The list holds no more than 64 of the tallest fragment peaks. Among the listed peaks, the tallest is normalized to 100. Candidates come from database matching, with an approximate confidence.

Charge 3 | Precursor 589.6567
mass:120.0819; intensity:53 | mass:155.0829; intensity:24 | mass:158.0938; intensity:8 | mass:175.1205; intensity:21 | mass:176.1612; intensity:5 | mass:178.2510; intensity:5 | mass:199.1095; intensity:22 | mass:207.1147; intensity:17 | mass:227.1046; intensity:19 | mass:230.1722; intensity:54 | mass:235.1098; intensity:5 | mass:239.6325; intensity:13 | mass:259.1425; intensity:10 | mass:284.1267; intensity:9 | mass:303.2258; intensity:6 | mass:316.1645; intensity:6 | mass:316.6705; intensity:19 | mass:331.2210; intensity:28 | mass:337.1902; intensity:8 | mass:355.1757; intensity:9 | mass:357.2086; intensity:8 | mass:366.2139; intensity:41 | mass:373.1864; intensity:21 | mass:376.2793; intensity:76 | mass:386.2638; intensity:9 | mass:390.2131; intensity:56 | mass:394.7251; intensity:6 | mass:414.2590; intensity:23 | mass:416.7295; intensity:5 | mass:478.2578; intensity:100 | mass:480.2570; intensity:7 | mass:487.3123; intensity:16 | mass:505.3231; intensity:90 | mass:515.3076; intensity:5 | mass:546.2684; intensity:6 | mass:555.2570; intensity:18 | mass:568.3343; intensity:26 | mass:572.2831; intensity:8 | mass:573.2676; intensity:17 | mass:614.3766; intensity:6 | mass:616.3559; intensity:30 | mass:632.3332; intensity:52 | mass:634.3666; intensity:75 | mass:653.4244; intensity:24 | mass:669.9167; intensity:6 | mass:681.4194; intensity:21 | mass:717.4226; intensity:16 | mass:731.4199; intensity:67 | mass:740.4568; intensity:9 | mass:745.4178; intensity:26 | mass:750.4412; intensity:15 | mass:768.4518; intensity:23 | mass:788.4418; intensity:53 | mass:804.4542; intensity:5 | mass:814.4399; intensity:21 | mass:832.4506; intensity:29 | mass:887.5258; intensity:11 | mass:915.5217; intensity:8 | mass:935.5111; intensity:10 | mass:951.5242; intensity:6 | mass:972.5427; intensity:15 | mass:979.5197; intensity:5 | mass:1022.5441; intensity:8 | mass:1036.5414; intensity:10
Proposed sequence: (tmt)-TM(ox)PGLSFGPEEK(tmt)
Confidence: 99%
Mods: a TMT 6/10/11-plex tag on the N-terminus, oxidation on M2 and a TMT 6/10/11-plex tag on K12 | Formula: C73[13C]8H129N15[15N]2O24S | Theoretical neutral mass: 1765.9326 Da | Measured neutral mass: 1765.948 Da | Order not fixed by the main ion series: P3-G4
Fragment matches: Imm-F 120.0819 | PG internal 155.0829 | PE-28 internal 199.1095 | SF-28 internal 207.1147 | PE internal 227.1046 | tag ion 230.1722 | SF internal 235.1098 | GPE internal 284.1267 | a1 303.2258 | b1 331.2210 | y4-18(2+) 357.2086 | y4(2+) 366.2139 | y1 376.2793 | y5(2+) 394.7251 | b2-64 414.2590 | b2 478.2578 | y2-18 487.3123 | y2 505.3231 | b4-64 568.3343 | y3-18 616.3559 | b4 632.3332 | y3 634.3666 | b5-64 681.4194 | a5 717.4226 | y4 731.4199 | b5 745.4178 | b6-64 768.4518 | y5 788.4418 | a6 804.4542 | b6-18 814.4399 | b6 832.4506 | b7-64 915.5217 | y6 935.5111 | a7 951.5242 | b8-64 972.5427 | b7 979.5197 | y7 1022.5441 | b8 1036.5414

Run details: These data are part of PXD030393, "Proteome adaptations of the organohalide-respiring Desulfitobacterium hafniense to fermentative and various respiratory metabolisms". The sample under study is from Desulfitobacterium hafniense DCB-2. Recorded for this sample: strain: DCB-2; material: cells; extract: OFF-Gel peptide fraction; fraction: 02. Proteins were proteolysed with trypsin. Spectra from Orbitrap Fusion Lumos, fragmentation method HCD.